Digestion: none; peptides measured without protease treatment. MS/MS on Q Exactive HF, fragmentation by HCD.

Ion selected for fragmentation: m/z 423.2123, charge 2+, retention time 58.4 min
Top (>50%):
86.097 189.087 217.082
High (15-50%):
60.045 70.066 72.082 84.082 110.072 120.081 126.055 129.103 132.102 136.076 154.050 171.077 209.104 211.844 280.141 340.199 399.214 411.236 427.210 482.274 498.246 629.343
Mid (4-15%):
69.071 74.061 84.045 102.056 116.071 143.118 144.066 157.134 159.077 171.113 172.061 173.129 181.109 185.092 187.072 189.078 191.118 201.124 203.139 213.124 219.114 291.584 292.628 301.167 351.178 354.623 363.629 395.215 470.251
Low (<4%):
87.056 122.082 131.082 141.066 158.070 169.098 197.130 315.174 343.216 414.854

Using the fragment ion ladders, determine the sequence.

The precursor, m/z 423.2123 with charge state 2+, has neutral mass 844.410 Da.

The y ions, taken from the C-terminus, build up from water plus a proton (19.018):
y1 132.102: +113.084 = L/I
y2 203.139: +71.037 = A
y3 340.199: +137.060 = H
y4 411.236: +71.037 = A
y5 482.274: +71.038 = A
y6 629.343: +147.069 = F
MH+ exceeds the last y ion by 216.07, corresponding to possibly C + L/I, or D + T, or E + S

These steps get as far as (216.07 Da)FAAHAL, leaving the gaps open. I and L are not distinguished.

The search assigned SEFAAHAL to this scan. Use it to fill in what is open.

216.07: SE, 216.075 by calculation
The whole peptide comes to 844.408 Da, against 844.410 measured.

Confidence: firm, 99%
Peak labels:
m/z 60.045: a1
m/z 84.045: imm(E-H2O)
m/z 86.097: imm(L/I)
m/z 102.056: imm(E)
m/z 110.072: imm(H)
m/z 120.081: imm(F)
m/z 132.102: y1
m/z 181.109: internal AH-CO
m/z 189.087: a2
m/z 191.118: internal FA-CO
m/z 203.139: y2
m/z 209.104: internal AH
m/z 217.082: b2
m/z 219.114: internal FA
m/z 280.141: internal AAH
m/z 315.174: y6²⁺
m/z 340.199: y3
m/z 351.178: internal AAHA
m/z 411.236: y4
m/z 427.210: internal FAAH
m/z 482.274: y5
m/z 629.343: y6